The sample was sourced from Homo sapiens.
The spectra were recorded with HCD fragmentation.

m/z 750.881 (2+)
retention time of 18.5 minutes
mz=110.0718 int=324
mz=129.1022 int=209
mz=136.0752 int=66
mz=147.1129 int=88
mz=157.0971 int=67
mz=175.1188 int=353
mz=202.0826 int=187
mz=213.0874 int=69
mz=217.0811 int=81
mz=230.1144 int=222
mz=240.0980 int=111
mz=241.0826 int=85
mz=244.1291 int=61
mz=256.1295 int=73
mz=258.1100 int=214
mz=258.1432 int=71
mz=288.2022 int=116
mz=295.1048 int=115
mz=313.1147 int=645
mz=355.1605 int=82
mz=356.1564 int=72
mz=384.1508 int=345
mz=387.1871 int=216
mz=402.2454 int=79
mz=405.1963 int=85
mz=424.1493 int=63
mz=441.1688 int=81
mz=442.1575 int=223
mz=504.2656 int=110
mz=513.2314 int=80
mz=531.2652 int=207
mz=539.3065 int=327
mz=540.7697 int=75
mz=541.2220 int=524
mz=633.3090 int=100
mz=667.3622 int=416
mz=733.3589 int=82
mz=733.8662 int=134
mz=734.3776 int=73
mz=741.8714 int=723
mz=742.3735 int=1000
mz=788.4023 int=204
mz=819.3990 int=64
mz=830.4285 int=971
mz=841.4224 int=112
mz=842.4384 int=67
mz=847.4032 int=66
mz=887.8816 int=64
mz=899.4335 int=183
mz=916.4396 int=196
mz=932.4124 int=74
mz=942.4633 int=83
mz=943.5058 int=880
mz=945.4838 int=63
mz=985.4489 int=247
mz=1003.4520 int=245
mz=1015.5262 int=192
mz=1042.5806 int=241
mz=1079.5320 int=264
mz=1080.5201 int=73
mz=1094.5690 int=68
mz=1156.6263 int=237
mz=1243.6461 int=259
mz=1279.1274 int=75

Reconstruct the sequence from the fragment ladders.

Precursor m/z 750.881 at 2+ works out to 1499.747 Da neutral mass.

y series | from C-terminus | start H2O + H+ (19.018):
y1 175.1188: +156.1010 = R
y2 288.2022: +113.0834 = L/I
y3 402.2454: +114.0432 = N
y4 539.3065: +137.0611 = H
y5 667.3622: +128.0557 = Q
y6 830.4285: +163.0663 = Y
y7 943.5058: +113.0773 = L/I
y8 1042.5806: +99.0748 = V
y9 1156.6263: +114.0457 = N
y10 1243.6461: +87.0198 = S
Difference between MH+ and the last y ion: 257.11 = a gap, perhaps A + W, or E + Q

From these steps alone: [257.11 Da]SNVLYQHNLR. Each L may be isoleucine.

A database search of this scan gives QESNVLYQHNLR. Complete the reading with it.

Gap 257.11 -> QE (257.101)
The whole peptide comes to 1499.748 Da, against 1499.747 measured.

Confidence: confident
Peak labels: y1+ +R (175.1188); y2+ +L (288.2022); y3+ +N (402.2454); y4+ +H (539.3065); y5+ +Q (667.3622); y6+ +Y (830.4285); y7+ +L (943.5058); y8+ +V (1042.5806); y9+ +N (1156.6263); y10+ +S (1243.6461); b2+ +QE (258.1100); b2-H2O+ (240.0980); b2-NH3+ (241.0826); b4-H2O+ (441.1688); b4-NH3+ (442.1575); b5-NH3+ (541.2220); a2+ (230.1144); parent-H2O++ (741.8714); parent-NH3++ (742.3735); internal SN (202.0826); internal ES (217.0811); H immonium (110.0718); Y immonium (136.0752)